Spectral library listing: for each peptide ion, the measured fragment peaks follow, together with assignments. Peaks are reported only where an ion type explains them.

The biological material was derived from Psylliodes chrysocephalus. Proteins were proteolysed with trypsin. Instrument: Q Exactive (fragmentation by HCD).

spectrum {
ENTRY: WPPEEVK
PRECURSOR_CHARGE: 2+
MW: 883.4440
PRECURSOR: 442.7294
Mass,Height [%],Ion
70.066,24,imm P
72.081,13,imm V
84.045,2,imm E-H2O
84.081,11,imm K-NH3
129.102,27,y1-H2O
130.086,12,y1-NH3
147.113,19,y1
159.092,100,imm W
201.123,6,internal EV-CO
227.102,2,internal PE
229.118,2,internal EV
246.181,22,y2
256.144,30,a2
284.139,6,b2
301.164,7,y5(2+)
349.689,49,y6(2+)
356.144,16,internal PEE
375.222,2,y3
434.215,46,precursor-NH3(2+)
453.196,8,internal PPEE
455.211,10,internal PEEV
504.266,2,y4
601.319,52,y5
698.372,40,y6
}
Confidence: 99%

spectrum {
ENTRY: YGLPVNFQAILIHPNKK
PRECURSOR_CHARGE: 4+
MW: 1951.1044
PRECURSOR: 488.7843
Mass,Height [%],Ion
136.076,64,imm Y
147.113,53,y1
221.092,32,b2
298.212,19,internal AIL
311.172,45,internal PVN
334.176,38,b3
340.198,18,internal PNK
403.234,18,a4
425.268,37,y7(2+)
431.229,42,b4
458.238,20,internal PVNF
481.811,20,y8(2+)
486.304,100,y4
502.302,18,a5
517.330,80,y9(2+)
530.298,32,b5
572.849,50,y10-NH3(2+)
623.366,41,y5
627.312,18,b6-NH3
644.341,34,b6
736.448,39,y6
791.401,32,b7
849.530,53,y7
1033.644,19,y9
}
Confidence: 99%

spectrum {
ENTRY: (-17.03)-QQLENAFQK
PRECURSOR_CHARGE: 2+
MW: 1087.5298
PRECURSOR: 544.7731
Mass,Height [%],Ion
84.045,17,a1
84.081,9,imm K-NH3
86.097,100,imm L/I
101.071,6,imm Q
102.055,5,imm E
120.081,13,imm F
129.102,17,y1-H2O
130.086,12,y1-NH3
147.113,30,y1
186.087,5,internal NA
212.103,18,a2
215.139,11,internal LE-CO
223.070,4,b2-NH3
240.098,65,b2
243.134,18,internal LE
257.162,8,y2-H2O
258.144,16,y2-NH3
275.171,17,y2
276.132,6,internal FQ
315.129,6,internal ENA
325.188,13,a3
333.155,3,internal NAF
353.181,22,b3
357.175,6,internal LEN
422.239,15,y3
482.223,4,b4
493.278,18,y4
590.295,9,y5-NH3
607.319,34,y5
667.305,15,b6
718.347,8,y6-H2O
719.339,7,y6-NH3
736.363,28,y6
849.449,12,y7
}
Confidence: 99%

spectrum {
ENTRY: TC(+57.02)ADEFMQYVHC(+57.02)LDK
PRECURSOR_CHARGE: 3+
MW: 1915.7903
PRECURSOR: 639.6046
Mass,Height [%],Ion
136.076,40,imm Y
147.113,42,y1
234.091,41,a2
262.086,94,b2
262.138,33,y2
316.114,52,internal ADE
347.101,19,internal C(+57.02)AD
392.145,31,internal DEF
463.180,24,internal ADEF
526.204,18,internal HC(+57.02)LD
535.254,58,y4
597.275,22,y9(2+)
670.809,29,y10(2+)
672.312,100,y5
735.333,21,y11(2+)
771.383,58,y6
792.846,34,y12(2+)
828.362,58,y13(2+)
934.444,81,y7
1045.484,30,y8-NH3
1062.507,48,y8
1193.544,38,y9
}
Confidence: 99%